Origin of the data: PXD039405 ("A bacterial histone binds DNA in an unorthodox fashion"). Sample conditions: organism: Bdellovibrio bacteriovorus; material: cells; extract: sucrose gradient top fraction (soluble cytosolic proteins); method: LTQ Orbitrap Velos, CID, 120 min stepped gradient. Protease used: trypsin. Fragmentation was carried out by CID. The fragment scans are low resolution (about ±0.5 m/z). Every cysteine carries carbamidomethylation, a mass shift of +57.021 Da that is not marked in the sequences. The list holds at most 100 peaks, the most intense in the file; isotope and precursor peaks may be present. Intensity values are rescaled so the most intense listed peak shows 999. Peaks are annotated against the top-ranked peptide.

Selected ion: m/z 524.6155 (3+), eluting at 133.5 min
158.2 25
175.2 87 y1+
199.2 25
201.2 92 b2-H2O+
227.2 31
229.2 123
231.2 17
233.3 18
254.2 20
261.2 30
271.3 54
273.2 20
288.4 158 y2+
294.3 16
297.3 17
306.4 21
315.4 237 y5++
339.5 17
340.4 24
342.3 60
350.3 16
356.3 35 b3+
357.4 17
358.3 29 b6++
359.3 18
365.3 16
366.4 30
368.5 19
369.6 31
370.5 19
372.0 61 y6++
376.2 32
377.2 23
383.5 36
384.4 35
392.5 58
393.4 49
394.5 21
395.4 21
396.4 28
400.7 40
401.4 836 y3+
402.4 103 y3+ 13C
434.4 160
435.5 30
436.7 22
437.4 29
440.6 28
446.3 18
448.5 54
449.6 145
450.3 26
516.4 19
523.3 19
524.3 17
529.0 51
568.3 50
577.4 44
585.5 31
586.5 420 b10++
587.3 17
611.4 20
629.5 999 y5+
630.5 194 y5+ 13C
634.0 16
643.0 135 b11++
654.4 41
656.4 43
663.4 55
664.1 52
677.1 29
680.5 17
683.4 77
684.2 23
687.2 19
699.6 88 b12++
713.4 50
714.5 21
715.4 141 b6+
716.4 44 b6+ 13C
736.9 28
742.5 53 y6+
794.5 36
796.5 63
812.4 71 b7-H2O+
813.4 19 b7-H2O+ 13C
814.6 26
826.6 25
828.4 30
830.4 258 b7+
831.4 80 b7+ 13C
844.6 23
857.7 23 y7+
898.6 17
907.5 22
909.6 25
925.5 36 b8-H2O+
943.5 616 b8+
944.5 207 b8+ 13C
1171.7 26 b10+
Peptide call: FAHVMEDLLDLLR
ID confidence: 99%
Modified residues: none
Chemical formula: C71H114N18O20S
Calculated monoisotopic mass: 1570.8177 Da
Share of listed intensity explained: 66%